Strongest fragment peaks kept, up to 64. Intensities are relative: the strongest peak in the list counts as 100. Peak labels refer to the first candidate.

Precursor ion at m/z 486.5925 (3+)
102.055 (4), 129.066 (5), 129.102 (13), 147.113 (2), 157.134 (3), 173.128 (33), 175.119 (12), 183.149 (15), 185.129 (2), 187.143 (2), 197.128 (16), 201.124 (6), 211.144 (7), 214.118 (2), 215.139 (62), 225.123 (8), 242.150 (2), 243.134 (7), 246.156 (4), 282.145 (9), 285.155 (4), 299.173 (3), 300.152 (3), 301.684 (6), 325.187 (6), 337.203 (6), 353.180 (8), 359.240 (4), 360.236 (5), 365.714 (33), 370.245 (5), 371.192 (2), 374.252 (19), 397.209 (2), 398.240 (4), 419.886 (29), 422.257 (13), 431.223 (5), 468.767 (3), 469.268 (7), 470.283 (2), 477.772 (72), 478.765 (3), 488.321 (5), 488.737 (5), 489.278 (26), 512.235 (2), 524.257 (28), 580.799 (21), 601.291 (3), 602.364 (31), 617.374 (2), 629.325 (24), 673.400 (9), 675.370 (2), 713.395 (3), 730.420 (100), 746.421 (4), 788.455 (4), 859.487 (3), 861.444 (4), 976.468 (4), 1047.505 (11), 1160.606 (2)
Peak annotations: imm(E) at 102.055, a2 at 173.128, y1 at 175.119, b2 at 201.124, y3 at 360.236, int PLAD at 397.209, y11³⁺ at 419.886, y7²⁺ at 431.223, y8²⁺ at 488.737, int PLADD at 512.235, y9²⁺ at 524.257, y10²⁺ at 580.799, y5 at 617.374, y11²⁺ at 629.325, y6 at 746.421, y7 at 861.444, y8 at 976.468, y9 at 1047.505
Best match: SLPLADDEEKGKR, probability 0.99
Modifications: none; Molecular formula: C61H104N18O23; Calculated mass: 1456.7522 Da; Mass error: +2.4 ppm; Share of listed intensity explained: 27%; Measured neutral mass: 1456.756 Da; Order not shown by the fragments: S1-L2, E9-K10, G11-K12
Probably co-isolated: EIGALDKAR [z=2] - b2 at 243.134, y2 at 246.156, b4 at 371.192, y3 at 374.252, y4 at 489.278, y5 at 602.364, y6 at 673.400, y7 at 730.420

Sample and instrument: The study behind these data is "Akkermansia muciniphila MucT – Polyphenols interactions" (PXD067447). Origin (species): Akkermansia muciniphila ATCC BAA-835. Experimental condition: strain: MucT (ATCC BAA-835); material: cells; medium: basal medium; treatment: vehicle control; time: 12 h. Proteolysis was carried out with trypsin. The mass spectrometer used was Orbitrap Exploris 480, with HCD as the fragmentation method.